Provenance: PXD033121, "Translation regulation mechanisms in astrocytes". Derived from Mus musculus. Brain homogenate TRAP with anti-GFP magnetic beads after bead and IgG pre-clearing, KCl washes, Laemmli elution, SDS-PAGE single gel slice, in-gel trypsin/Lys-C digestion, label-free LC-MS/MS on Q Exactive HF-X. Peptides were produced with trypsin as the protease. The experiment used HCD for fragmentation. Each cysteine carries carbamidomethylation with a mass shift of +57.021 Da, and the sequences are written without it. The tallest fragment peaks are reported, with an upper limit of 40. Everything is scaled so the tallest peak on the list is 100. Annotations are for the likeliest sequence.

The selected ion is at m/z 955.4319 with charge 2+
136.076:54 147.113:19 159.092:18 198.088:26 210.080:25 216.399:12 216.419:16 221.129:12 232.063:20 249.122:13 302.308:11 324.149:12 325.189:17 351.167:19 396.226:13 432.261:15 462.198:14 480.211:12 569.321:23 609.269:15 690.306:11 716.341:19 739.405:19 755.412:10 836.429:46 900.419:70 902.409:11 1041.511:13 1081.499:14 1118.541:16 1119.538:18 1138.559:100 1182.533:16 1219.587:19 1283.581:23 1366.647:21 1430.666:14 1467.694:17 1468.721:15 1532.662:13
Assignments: y1 (147.113), y3 (432.261), y4 (569.321), y5 (716.341), imm(Y) (136.076), imm(W) (159.092)
Best hit: TSGYTFTSYWM[+15.9949]HWVK
Estimated probability: 90%
Runners-up: n/a
Modified residues: oxidation on M11 | Error: -0.7 ppm | Explained intensity: 17% | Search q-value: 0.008 | Precursor neutral mass: 1908.849 Da